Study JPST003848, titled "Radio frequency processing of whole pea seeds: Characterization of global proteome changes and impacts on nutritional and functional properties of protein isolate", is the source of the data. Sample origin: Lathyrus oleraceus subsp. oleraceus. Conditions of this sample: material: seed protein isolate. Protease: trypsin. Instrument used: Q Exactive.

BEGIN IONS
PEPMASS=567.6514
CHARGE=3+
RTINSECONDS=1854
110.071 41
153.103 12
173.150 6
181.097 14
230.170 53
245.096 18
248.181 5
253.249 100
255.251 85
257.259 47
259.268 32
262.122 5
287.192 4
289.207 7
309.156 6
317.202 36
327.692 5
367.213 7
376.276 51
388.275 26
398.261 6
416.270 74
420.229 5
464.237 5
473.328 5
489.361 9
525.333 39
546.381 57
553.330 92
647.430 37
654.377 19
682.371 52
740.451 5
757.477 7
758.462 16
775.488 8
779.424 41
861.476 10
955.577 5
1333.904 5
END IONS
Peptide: [TMT6plex]-SVHEPM[Oxidation]QTGLK[TMT6plex] (0.99)
PTMs: a TMT 6/10/11-plex tag on the N-terminus, oxidation on M6 and a TMT 6/10/11-plex tag on K11
Calculated mass: 1699.9333 Da
Error: -0.5 ppm
Explained intensity: 66%
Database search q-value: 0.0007
Peaks accounted for: 553.330 [b3]; 416.270 [b2]; 546.381 [y3]; 230.170 [cleaved tag]; 682.371 [b4]; 376.276 [y1]; 110.071 [imm. H]; 779.424 [b5]; 525.333 [a3]; 647.430 [y4]; 317.202 [b1]; 388.275 [a2]; 654.377 [a4]; 245.096 [internal-PM[Oxidation]]; 758.462 [y5-NH3]; 489.361 [y2]; 775.488 [y5]; 289.207 [a1]; 757.477 [y5-H2O]; 398.261 [b2-H2O]; 955.577 [y7-CH4SO]